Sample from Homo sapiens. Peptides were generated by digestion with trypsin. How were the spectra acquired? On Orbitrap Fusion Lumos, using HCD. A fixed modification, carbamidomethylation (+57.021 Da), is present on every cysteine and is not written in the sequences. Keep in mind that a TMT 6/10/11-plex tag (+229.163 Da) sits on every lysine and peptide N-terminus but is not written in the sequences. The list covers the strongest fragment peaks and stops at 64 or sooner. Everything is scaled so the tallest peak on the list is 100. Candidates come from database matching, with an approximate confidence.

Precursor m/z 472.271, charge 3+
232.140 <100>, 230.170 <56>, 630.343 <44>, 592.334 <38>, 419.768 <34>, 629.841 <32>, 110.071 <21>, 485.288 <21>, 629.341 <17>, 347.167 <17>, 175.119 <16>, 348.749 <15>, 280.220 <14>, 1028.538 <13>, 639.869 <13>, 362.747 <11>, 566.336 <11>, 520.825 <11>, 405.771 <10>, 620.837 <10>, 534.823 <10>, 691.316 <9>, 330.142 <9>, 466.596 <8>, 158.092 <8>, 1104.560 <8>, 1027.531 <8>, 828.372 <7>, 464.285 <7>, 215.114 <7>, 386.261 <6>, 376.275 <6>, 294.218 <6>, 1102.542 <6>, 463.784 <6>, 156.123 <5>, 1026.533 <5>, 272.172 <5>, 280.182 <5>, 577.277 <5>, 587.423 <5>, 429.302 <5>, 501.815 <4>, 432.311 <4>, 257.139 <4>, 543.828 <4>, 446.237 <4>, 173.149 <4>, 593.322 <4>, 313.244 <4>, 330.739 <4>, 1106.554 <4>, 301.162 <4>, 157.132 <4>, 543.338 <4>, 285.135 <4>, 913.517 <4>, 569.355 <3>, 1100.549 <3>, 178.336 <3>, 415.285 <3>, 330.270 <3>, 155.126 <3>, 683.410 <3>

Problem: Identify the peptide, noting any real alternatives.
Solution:
1) KHNMVN(deam)GR (confidence 99%)

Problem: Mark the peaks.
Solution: 175.119 y(1)+ | 232.140 y(2)+ | 347.167 y(3)+ | 446.237 y(4)+ | 577.277 y(5)+ | 691.316 y(6)+ | 828.372 y(7)+ | 587.423 b(1)+ | 294.218 b(1)++ | 362.747 b(2)++ | 419.768 b(3)++ | 485.288 b(4)++ | 534.823 b(5)++ | 592.334 b(6)++ | 158.092 y(1)-NH3+ | 215.114 y(2)-NH3+ | 330.142 y(3)-NH3+ | 466.596 parent-NH3+++ | 110.071 H immonium | 230.170 tag ion

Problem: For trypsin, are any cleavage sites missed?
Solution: It contains 1, located after K1.